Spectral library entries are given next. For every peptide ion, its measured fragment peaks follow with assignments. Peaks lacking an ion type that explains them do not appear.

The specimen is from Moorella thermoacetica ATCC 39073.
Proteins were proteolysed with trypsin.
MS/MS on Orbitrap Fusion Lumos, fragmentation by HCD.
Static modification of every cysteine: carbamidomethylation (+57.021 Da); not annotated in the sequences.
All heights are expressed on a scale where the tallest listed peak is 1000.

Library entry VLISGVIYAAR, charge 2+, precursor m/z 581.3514
peak 136.076 I=81 imm. Y
peak 173.129 I=67 internal IS-CO
peak 175.119 I=178 y1
peak 185.165 I=784 a2
peak 199.180 I=77 internal LI-CO
peak 201.124 I=89 internal IS
peak 213.160 I=500 b2
peak 227.177 I=28 internal LI
peak 244.130 I=35 internal SGV
peak 326.245 I=35 b3
peak 357.213 I=56 internal ISGV
peak 480.259 I=128 y4
peak 593.342 I=233 y5
peak 692.411 I=84 y6
peak 749.432 I=363 y7
peak 836.463 I=1000 y8
peak 949.546 I=753 y9
peak 1062.638 I=44 y10
Confidence: high

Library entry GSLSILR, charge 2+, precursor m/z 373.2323
peak 127.050 I=19 b2-H2O
peak 145.061 I=52 b2
peak 158.093 I=36 y1-NH3
peak 173.129 I=147 internal SL-CO
peak 175.119 I=246 y1
peak 183.113 I=13 internal SL-H2O
peak 199.181 I=37 internal IL-CO
peak 201.123 I=83 internal SL
peak 227.176 I=18 internal IL
peak 240.135 I=60 b3-H2O
peak 270.193 I=11 y2-H2O
peak 271.176 I=118 y2-NH3
peak 288.203 I=111 y2
peak 296.198 I=20 internal LSI-H2O
peak 314.208 I=18 internal LSI
peak 327.168 I=20 b4-H2O
peak 335.716 I=10 y6-H2O^2
peak 364.228 I=22 parent-H2O^2
peak 384.263 I=14 y3-NH3
peak 401.287 I=204 y3
peak 470.311 I=29 y4-H2O
peak 471.293 I=28 y4-NH3
peak 488.320 I=1000 y4
peak 583.393 I=34 y5-H2O
peak 584.379 I=12 y5-NH3
peak 601.404 I=285 y5
Confidence: high

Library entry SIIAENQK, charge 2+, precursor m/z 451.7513
peak 129.102 I=266 y1-H2O
peak 130.087 I=113 y1-NH3
peak 147.113 I=133 y1
peak 157.134 I=60 internal IA-CO
peak 173.093 I=46 internal AE-CO
peak 173.129 I=1000 a2
peak 183.113 I=22 b2-H2O
peak 185.128 I=64 internal IA
peak 201.088 I=20 internal AE
peak 201.123 I=202 b2
peak 226.083 I=31 internal EN-H2O
peak 243.108 I=52 internal NQ
peak 244.093 I=20 internal EN
peak 257.162 I=41 y2-H2O
peak 258.144 I=72 y2-NH3
peak 275.172 I=56 y2
peak 314.173 I=22 internal IAE
peak 315.132 I=25 internal AEN
peak 372.192 I=59 y3-NH3
peak 389.214 I=115 y3
peak 428.215 I=31 internal IAEN
peak 442.742 I=18 parent-H2O^2
peak 443.188 I=34 internal AENQ
peak 500.245 I=60 y4-H2O
peak 571.283 I=17 y5-H2O
peak 572.272 I=34 y5-NH3
peak 589.295 I=398 y5
peak 685.357 I=43 y6-NH3
peak 702.379 I=397 y6
Confidence: high